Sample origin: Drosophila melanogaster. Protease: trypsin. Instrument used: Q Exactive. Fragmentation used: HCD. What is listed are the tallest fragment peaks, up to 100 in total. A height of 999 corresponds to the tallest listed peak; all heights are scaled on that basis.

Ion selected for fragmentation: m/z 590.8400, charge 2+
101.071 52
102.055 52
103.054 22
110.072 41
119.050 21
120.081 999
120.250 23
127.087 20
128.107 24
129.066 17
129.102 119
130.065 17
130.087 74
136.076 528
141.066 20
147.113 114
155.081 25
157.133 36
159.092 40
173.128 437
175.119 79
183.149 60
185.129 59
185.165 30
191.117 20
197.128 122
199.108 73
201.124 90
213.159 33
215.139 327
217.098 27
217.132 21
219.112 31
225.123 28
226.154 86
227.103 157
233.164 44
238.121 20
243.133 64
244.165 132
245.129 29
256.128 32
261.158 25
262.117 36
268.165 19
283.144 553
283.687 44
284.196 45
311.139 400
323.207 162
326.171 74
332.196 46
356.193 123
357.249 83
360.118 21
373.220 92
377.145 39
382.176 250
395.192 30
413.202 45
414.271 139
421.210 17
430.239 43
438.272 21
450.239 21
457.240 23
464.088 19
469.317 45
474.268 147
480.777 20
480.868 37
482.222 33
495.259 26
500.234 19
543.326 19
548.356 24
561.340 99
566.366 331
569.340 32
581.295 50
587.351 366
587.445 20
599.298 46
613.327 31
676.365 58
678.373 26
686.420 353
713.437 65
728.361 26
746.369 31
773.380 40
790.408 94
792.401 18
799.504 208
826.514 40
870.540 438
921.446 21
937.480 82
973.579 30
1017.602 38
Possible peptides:
1. YFALVLTPTR | confident
Modifications: none; Backbone bonds with an ion: 8 of 9; Protein: ATP-dependent RNA helicase DDX47 (pths, Q9VIF6); Position in protein: 130-139; Species: Drosophila melanogaster; Precursor neutral mass: 1179.665 Da; Stretches of unproven order: P8-T9
Interpreted peaks: 120.081 Imm-F, 136.076 Imm-Y, 157.133 int AL-CO, 175.119 y1, 185.129 int AL, 185.165 int LV-CO, 191.117 int FA-CO, 197.128 int LT-H2O, 199.108 int TP, 213.159 int LV, 215.139 int LT, 219.112 int FA, 283.144 a2, 284.196 int ALV, 311.139 b2, 332.196 int FAL, 356.193 y3-NH3, 373.220 y3, 382.176 b3, 457.240 y4-NH3, 474.268 y4, 495.259 b4, 569.340 y5-H2O, 587.351 y5, 686.420 y6, 799.504 y7, 870.540 y8, 1017.602 y9